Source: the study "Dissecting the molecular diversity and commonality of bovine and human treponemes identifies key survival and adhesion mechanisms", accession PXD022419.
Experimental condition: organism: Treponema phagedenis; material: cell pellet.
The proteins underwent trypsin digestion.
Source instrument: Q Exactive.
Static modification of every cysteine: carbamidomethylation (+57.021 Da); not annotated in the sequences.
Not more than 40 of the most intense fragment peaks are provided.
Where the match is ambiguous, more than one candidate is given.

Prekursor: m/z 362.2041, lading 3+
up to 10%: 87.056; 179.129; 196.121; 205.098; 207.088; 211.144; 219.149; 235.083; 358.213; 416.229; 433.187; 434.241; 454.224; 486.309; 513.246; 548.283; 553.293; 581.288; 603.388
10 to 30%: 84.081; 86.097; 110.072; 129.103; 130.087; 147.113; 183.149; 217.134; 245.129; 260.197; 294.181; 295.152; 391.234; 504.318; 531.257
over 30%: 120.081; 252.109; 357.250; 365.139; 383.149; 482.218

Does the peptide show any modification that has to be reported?
Nope.

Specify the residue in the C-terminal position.
K = lysine.

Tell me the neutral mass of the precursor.
It is 1083.590 Da, since (m/z − 1.00728) × 3 gives that value.

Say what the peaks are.
147.11 y1 +K, 260.20 y2 +L, 357.25 y3 +P, 179.13 y3^2, 504.32 y4 +F, 603.39 y5 +V, 252.11 b2 +HN, 383.15 b3 +M, 482.22 b4 +V, 581.29 b5 +V, 129.10 y1-18, 130.09 y1-17, 486.31 y4-18, 235.08 b2-17, 365.14 b3-18, 454.22 a4, 553.29 a5, 183.15 internal PL-28, 211.14 internal PL, 217.13 internal FP-28, 245.13 internal FP, 358.21 internal FPL, 84.08 imm K-17, 86.10 imm L/I, 87.06 imm N, 110.07 imm H, 120.08 imm F

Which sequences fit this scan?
{"HNMVVFPLK": "very high"}

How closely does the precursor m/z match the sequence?
Calc. m/z 362.2039, error +0.5 ppm.

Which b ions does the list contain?
b2, b3, b4 and b5.

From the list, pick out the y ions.
y1, y2, y3, y4 and y5.

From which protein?
Small ribosomal subunit protein uS5 (rpsE, A0AAE6M9H1, Treponema phagedenis), residues 75 to 83.